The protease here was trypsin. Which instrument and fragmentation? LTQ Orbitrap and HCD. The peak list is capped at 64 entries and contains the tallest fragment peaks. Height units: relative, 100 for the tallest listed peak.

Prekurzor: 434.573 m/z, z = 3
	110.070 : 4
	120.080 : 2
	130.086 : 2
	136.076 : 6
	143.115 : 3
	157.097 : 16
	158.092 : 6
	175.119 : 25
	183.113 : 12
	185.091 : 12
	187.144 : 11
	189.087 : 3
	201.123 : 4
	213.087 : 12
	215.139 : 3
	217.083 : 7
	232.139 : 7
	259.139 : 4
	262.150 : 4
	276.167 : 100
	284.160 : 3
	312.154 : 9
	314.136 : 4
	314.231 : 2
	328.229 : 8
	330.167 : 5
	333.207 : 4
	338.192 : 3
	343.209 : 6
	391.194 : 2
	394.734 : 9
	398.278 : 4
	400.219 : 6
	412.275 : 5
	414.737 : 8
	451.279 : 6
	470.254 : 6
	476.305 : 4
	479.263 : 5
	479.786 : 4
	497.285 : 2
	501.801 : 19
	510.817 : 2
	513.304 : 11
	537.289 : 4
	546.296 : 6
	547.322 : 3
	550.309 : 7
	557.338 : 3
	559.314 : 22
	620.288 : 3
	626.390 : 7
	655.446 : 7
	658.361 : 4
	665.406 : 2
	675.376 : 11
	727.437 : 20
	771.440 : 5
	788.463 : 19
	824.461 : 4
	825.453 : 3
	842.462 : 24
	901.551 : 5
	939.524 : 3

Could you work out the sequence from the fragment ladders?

The precursor ion (m/z 434.573, charge 3+) has a neutral mass of 1300.697 Da.

y ions, from the C-terminus, starting at water plus a proton (19.018):
y1 175.119: +156.101 = R
y2 276.167: +101.048 = T
y3 391.194: +115.027 = D
y4 547.322: +156.128 = K(+28.03)
y5 675.376: +128.054 = Q
y6 788.463: +113.087 = L/I
y7 901.551: +113.088 = L/I
Remaining mass between the last y ion and MH+: 400.15 = a stretch that the mass alone does not identify

The steps fix [gap 400.15]LLQK(me2)DTR, where a mass stands for residues that they leave open. L is written for L/I.

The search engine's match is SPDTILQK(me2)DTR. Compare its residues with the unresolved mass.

Gap 400.15 -> SPDT (400.159)
Total: 1300.699 Da calculated, 1300.697 Da from the precursor.

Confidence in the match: 0.90
Matched peaks: a2 = 157.097; y1-NH3 = 158.092; y1 = 175.119; b2 = 185.091; internal-TI-CO = 187.144; internal-DT-CO = 189.087; internal-PD = 213.087; internal-TI = 215.139; internal-DT = 217.083; y2-NH3 = 259.139; y2 = 276.167; internal-DTI-H2O = 312.154; internal-PDT = 314.136; internal-DTI = 330.167; y5²⁺ = 338.192; y3 = 391.194; y6²⁺ = 394.734; internal-LQK(me2) = 398.278; internal-QK(me2)D = 400.219; y7²⁺ = 451.279; y8²⁺ = 501.801; internal-LQK(me2)D = 513.304; y4 = 547.322; y9-H2O²⁺ = 550.309; y9²⁺ = 559.314; y5-NH3 = 658.361; y5 = 675.376; y6-NH3 = 771.440; y6 = 788.463; y7 = 901.551